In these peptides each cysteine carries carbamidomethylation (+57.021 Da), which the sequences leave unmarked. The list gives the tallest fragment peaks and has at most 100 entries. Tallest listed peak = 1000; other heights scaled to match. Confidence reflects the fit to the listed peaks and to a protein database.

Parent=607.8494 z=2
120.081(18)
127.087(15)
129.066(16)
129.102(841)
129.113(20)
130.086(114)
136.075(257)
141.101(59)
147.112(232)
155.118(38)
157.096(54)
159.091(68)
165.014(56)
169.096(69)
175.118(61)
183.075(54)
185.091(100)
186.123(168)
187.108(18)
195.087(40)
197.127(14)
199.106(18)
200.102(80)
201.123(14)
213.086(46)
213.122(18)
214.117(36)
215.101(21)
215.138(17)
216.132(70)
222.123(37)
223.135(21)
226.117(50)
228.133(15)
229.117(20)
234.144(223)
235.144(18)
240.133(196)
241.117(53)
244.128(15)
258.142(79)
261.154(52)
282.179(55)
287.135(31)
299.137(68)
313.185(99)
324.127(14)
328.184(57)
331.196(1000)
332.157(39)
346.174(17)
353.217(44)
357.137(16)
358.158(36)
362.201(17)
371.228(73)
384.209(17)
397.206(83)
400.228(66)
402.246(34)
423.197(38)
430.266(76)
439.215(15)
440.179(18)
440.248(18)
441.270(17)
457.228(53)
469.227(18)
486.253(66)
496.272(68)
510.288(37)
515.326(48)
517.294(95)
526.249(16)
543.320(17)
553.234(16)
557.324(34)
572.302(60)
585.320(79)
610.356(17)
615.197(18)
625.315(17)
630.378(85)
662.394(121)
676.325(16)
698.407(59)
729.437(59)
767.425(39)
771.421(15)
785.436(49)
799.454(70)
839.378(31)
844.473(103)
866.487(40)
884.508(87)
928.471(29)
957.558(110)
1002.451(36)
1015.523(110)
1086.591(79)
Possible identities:
#1 KEIDVISVPSK (prob. 0.99)
Formula: C54H95N13O18 | Calculated mass: 1213.6918 Da | Precursor error: -6.2 ppm | Explained intensity: 63% | Bonds covered: 10 of 10 | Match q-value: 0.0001 | Source protein: Kinesin-like protein KIF2C (Kif2c, Q922S8) | Location: 272-282 | Neutral mass: 1213.684 Da
Marked peaks:
147.112 y1
234.144 y2
331.196 y3
430.266 y4
517.294 y5
630.378 y6
844.473 y8
957.558 y9
1086.591 y10
258.142 b2
371.228 b3
486.253 b4
585.320 b5
698.407 b6
785.436 b7
884.508 b8
129.102 y1-H2O
130.086 y1-NH3
216.132 y2-H2O
313.185 y3-H2O
240.133 b2-H2O
241.117 b2-NH3
353.217 b3-H2O
469.227 b4-NH3
767.425 b7-H2O
866.487 b8-H2O
557.324 a5
157.096 int(PS-CO)
169.096 int(SV-H2O)
185.091 int(PS)
187.108 int(SV)
197.127 int(VP)
201.123 int(IS)
215.101 int(DV)
229.117 int(ID)
328.184 int(IDV)
358.158 int(EID)
441.270 int(IDVI)
457.228 int(EIDV)
235.144 y2 iso1

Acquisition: Sampled organism(s): Mus musculus. Experimental condition: material: male germ cells; fraction: fraction 2. The proteins had been digested by trypsin. Spectra were acquired by HCD fragmentation; the instrument was Q Exactive HF.